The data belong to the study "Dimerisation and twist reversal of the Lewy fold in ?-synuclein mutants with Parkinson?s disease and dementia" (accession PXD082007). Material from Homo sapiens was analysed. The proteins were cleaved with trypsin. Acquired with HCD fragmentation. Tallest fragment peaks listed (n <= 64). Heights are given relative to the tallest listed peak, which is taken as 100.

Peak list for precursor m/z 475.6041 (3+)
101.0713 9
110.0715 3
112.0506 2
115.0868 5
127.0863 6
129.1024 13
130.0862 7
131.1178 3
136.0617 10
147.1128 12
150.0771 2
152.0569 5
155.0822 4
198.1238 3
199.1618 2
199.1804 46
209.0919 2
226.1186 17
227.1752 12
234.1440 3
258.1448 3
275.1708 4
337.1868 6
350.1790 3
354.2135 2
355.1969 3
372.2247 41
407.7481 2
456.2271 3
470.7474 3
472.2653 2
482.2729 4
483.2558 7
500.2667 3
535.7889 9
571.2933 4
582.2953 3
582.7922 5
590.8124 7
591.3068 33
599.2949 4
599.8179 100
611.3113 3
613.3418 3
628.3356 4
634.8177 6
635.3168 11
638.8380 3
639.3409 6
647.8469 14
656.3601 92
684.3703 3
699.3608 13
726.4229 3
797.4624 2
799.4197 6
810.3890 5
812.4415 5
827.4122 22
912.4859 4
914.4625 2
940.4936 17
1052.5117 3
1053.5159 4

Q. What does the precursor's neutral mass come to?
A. 1423.790 Da = 3 × (m/z − 1.00728).

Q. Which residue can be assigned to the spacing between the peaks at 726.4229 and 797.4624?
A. For a gap of 71.0395, the match is alanine (A), with residue mass 71.0371.

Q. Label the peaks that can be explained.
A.
y1	147.1128
y2	275.1708
y3	372.2247
y5	628.3356
y8	914.4625
y9++	535.7889
y10++	599.8179
y11++	656.3601
b2	227.1752
b6	726.4229
b7	797.4624
y1-H2O	129.1024
y1-NH3	130.0862
y2-NH3	258.1448
y3-H2O	354.2135
y3-NH3	355.1969
y4-H2O	482.2729
y4-NH3	483.2558
y5-NH3	611.3113
y10-H2O++	590.8124
y10-NH3++	591.3068
y11-NH3++	647.8469
a2	199.1804
internal QP-CO	198.1238
internal QP	226.1186
immonium Q	101.0713

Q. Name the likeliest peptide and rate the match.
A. ILQRSQAQQPQK
Probability correct: 99%

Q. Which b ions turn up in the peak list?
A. b2, b6 and b7.

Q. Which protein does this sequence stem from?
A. Protein LSM12 (LSM12, Q3MHD2), residues 178 to 189.

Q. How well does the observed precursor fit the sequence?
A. By calculation the m/z is 475.6038, which means an error of +0.6 ppm.

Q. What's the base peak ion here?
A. It is y10++ at m/z 599.8179: the last 10 residues (QRSQAQQPQK), charge 2+.